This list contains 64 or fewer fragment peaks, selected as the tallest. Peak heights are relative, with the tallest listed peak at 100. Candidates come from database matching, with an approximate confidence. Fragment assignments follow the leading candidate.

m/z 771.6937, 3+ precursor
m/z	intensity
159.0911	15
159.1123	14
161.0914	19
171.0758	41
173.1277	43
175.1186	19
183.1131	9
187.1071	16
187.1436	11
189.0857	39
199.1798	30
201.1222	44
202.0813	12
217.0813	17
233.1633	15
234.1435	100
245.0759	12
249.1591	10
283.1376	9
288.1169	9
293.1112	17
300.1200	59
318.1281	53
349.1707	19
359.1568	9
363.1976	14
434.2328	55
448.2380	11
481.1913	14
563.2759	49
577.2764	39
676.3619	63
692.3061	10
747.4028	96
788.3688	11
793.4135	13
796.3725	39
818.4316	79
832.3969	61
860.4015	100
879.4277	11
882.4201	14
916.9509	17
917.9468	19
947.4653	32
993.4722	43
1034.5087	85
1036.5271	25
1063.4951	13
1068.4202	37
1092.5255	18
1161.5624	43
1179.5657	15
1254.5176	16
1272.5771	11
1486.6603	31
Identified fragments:
y2+	234.1435
y3+	349.1707
y4+	448.2380
y5+	577.2764
y6+	692.3061
y14++	796.3725
y16++	860.4015
y17++	916.9509
b2+	189.0857
b3+	318.1281
b4+	481.1913
b2-H2O+	171.0758
b3-H2O+	300.1200
a2+	161.0914
Ranked matches:
- TSEYLGAPSC(mmts)RPTIVDEVDSK - very strong, 99%
Formula: C97H157N25O36S2
Calculated monoisotopic mass: 2312.0664 Da
Precursor mass error: -3.1 ppm
Explained intensity: 33%
Cleavages seen: 10 of 20
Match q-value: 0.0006
Order not fixed by the main ion series: T1-S2, G6-A7, P8-V15, S20-K21

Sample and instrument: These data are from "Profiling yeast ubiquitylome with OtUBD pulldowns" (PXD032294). Organism(s): Saccharomyces cerevisiae. Experimental condition: material: whole cell lysate, affinity pulldown eluate; medium: YPD; time: mid-exponential phase. Proteolysis: trypsin. Tandem mass spectra were obtained on Q Exactive.